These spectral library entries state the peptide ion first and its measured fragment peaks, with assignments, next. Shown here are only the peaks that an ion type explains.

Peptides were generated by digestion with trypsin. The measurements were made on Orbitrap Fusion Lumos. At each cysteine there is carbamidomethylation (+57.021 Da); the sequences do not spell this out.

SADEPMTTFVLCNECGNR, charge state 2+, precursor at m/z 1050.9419
131.081|0.11 = a2
159.076|0.16 = b2
175.118|0.13 = y1
201.106|0.18 = int. PM-CO
217.081|0.06 = int. DE-CO
229.100|0.18 = int. PM
245.076|0.20 = int. DE
274.103|0.31 = b3
312.138|0.16 = int. PMT-H2O
330.148|0.19 = int. PMT
342.129|0.11 = int. DEP
346.182|0.08 = y3
385.133|0.05 = b4-H2O
403.144|0.06 = b4
431.194|0.05 = int. PMTT
506.215|0.21 = y4
635.258|0.06 = y5
677.330|0.06 = int. PMTTFV
749.292|0.15 = y6
892.300|0.06 = y7-NH3
909.328|0.69 = y7
1005.373|0.04 = y8-NH3
1022.413|1.00 = y8
1121.470|0.59 = y9
1268.549|0.65 = y10
1369.584|0.23 = y11
1470.646|0.49 = y12
1601.686|0.12 = y13
1698.729|0.25 = y14
Conf.: firm

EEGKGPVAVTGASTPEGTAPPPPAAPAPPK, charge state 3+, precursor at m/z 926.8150
159.076|0.02 = int. TG
169.096|0.02 = int. AP
195.113|0.02 = int. PP
199.107|0.03 = int. TP
227.101|0.06 = int. PE
230.114|0.02 = int. TGA
244.166|0.04 = y2
284.123|0.06 = int. PEG
337.186|0.04 = int. PPAA
341.218|0.19 = y3
363.201|0.02 = int. APPP
374.719|0.04 = y8 2+
385.172|0.04 = int. TPEG
434.240|0.04 = b9 2+
456.207|0.04 = int. PEGTA
505.279|0.05 = int. PPAAPA
509.308|0.05 = y5
580.346|0.02 = y6
697.350|0.03 = b7
699.382|0.14 = y15 2+
748.435|0.05 = y8
768.385|0.03 = b8
845.487|0.48 = y9
849.433|0.02 = b9-H2O
867.451|0.03 = b9
942.541|0.41 = y10
1039.591|1.00 = y11
1096.566|0.02 = b12
1110.614|0.02 = y12
1266.622|0.07 = b14-H2O
1284.634|0.05 = b14
Conf.: firm

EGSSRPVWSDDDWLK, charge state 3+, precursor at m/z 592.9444
102.055|0.06 = a1
129.102|0.10 = y1-H2O
130.086|0.06 = y1-NH3
147.113|0.16 = y1
157.060|0.04 = int. SS-H2O
159.091|1.00 = Imm-W
169.060|0.07 = b2-H2O
175.071|0.06 = int. SS
185.055|0.05 = int. SD-H2O
203.065|0.08 = int. SD
260.197|0.14 = y2
433.119|0.10 = int. SDDD
446.276|0.18 = y3
499.225|0.48 = b5-H2O
532.169|0.04 = int. DDDW
561.304|0.16 = y4
676.329|0.29 = y5
695.345|0.99 = b7-H2O
713.363|0.05 = b7
791.355|0.33 = y6
795.880|0.05 = y13 2+
878.386|0.77 = y7
881.429|0.10 = b8-H2O
1064.462|0.21 = y8
1503.715|0.11 = y12
1647.782|0.13 = y14
Conf.: firm

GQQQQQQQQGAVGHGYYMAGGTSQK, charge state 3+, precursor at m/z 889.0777
101.071|0.76 = Imm-Q
110.071|0.25 = Imm-H
129.065|0.53 = int. GA
129.102|0.36 = y1-H2O
147.112|0.24 = y1
169.060|0.67 = b2-NH3
186.087|0.91 = b2
195.088|0.22 = int. GH
257.124|1.00 = int. QQ
258.145|0.27 = y2-NH3
275.171|0.23 = y2
297.118|0.63 = b3-NH3
314.146|0.51 = b3
362.205|0.42 = y3
385.183|0.48 = int. QQQ
425.176|0.59 = b4-NH3
442.205|0.25 = b4
463.247|0.22 = y4
513.242|0.21 = int. QQQQ
520.270|0.26 = y5
552.256|0.18 = b5-H2O
553.238|0.26 = b5-NH3
577.296|0.91 = y6
648.332|0.64 = y7
650.293|0.39 = y12 2+
681.293|0.18 = b6-NH3
779.366|0.57 = y8
809.340|0.18 = b7-NH3
847.896|0.21 = y17-NH3 2+
911.912|0.41 = y18-NH3 2+
942.428|0.65 = y9
1039.954|0.18 = y20-NH3 2+
1104.009|0.20 = y21-NH3 2+
1105.491|0.21 = y10
1162.509|0.84 = y11
1299.573|0.20 = y12
1356.607|0.43 = y13
1583.724|0.38 = y16
1950.866|0.61 = y19-NH3
Conf.: firm